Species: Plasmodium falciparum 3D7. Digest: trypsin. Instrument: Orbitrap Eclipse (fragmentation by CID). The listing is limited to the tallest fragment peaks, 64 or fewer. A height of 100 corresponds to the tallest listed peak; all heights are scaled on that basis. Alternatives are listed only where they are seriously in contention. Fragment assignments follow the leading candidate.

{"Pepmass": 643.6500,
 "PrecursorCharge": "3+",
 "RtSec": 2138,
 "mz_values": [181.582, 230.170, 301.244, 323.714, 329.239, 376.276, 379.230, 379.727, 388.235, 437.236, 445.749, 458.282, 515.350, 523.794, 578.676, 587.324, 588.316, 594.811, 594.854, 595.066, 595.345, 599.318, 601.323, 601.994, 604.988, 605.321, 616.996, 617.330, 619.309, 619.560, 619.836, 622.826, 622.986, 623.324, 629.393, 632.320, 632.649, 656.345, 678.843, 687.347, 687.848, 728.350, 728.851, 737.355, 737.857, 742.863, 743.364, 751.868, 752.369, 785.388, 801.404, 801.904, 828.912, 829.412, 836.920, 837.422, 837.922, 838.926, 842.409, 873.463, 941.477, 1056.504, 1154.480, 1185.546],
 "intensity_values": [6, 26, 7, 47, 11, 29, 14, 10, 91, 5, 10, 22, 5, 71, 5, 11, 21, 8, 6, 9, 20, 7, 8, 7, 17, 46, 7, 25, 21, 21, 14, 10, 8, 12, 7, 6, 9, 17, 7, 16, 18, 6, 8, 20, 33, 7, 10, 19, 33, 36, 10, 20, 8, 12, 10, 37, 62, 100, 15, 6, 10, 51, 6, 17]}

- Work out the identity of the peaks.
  [(376.28, "y1"), (323.71, "y3++"), (388.24, "y4++"), (445.75, "y5++"), (523.79, "y7++"), (588.32, "y8++"), (329.24, "b1"), (458.28, "b2"), (587.32, "b3"), (1154.48, "b8"), (515.35, "y2-NH3"), (629.39, "y3-NH3"), (379.23, "y4-H2O++"), (873.46, "y5-NH3"), (437.24, "y5-NH3++"), (622.83, "y9-H3PO4++"), (687.35, "y10-H3PO4++"), (751.87, "y11-H3PO4++"), (656.35, "b4-H3PO4"), (785.39, "b5-H3PO4"), (842.41, "b6-H3PO4"), (941.48, "b7-H3PO4"), (1056.50, "b8-H3PO4"), (1185.55, "b9-H3PO4"), (728.35, "b11-H3PO4++"), (301.24, "a1"), (230.17, "whole tag"), (623.32, "y9-H3PO4++ M+1"), (687.85, "y10-H3PO4++ M+1"), (728.85, "b11-H3PO4++ M+1"), (752.37, "y11-H3PO4++ M+1")]

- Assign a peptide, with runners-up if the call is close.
  (+229.16)-VEES(+79.97)EGVDENRK(+229.16) (confidence 0.99)